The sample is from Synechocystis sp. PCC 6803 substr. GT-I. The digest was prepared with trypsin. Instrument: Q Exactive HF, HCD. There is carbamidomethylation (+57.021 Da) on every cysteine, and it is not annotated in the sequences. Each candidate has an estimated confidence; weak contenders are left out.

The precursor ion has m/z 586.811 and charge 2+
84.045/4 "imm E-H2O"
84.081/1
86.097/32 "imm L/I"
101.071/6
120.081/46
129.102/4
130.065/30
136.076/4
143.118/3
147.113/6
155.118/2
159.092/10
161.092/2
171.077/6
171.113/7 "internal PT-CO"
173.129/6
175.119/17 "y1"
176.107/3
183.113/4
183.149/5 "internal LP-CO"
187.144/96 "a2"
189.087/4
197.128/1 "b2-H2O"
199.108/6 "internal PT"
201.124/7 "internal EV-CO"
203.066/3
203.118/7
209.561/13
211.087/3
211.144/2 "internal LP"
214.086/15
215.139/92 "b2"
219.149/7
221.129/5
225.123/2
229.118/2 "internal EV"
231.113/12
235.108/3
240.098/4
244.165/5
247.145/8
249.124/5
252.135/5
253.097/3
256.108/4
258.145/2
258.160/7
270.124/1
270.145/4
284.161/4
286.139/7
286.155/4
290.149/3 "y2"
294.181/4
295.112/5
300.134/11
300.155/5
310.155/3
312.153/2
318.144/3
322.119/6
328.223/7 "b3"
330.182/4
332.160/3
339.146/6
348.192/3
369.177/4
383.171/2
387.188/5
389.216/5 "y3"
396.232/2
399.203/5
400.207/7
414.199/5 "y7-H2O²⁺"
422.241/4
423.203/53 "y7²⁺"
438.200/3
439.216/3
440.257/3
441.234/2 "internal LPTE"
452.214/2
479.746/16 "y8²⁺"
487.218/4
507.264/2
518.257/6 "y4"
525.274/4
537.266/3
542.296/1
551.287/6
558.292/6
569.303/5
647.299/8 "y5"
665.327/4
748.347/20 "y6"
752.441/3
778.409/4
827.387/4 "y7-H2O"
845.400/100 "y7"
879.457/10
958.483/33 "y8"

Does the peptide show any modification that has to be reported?
No, none to report.

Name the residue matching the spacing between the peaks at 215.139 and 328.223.
With a residue mass of 113.084, leucine or isoleucine (L/I) matches the gap of 113.084.

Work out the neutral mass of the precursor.
It comes to 1171.607 Da, via (m/z − 1.00728) × 2.

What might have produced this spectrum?
TILPTEEVDR
ID confidence: 99%